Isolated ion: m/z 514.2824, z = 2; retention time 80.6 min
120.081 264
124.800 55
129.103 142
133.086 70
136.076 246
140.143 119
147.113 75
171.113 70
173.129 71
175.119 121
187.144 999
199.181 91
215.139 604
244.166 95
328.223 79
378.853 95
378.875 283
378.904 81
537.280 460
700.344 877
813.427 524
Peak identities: 120.081 immonium F; 136.076 immonium Y; 175.119 y1; 187.144 a2; 215.139 b2; 328.223 b3; 537.280 y4; 700.344 y5; 813.427 y6
Call: TILYQFSR, confident
Modified residues: none
Precursor error: +0.4 ppm
Bond coverage: 4 of 7
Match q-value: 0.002
Protein match: WD repeat and FYVE domain-containing protein 3 (WDFY3, Q8IZQ1)
Residues: 2098-2105
Organism: Homo sapiens
Measured neutral mass: 1026.550 Da
Order not shown by the fragments: T1-I2, Q5-S7

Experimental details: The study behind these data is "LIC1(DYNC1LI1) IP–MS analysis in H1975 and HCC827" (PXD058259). Taxonomy: Homo sapiens. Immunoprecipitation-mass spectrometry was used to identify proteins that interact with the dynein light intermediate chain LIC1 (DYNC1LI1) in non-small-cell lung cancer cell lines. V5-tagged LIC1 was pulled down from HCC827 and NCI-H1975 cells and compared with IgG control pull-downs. Sample conditions: strain: HCC827; material: cell lysate immunoprecipitate; extract: anti-V5 immunoprecipitation, in-gel digest. The protein sample was treated with trypsin for digestion. Which fragmentation method? HCD.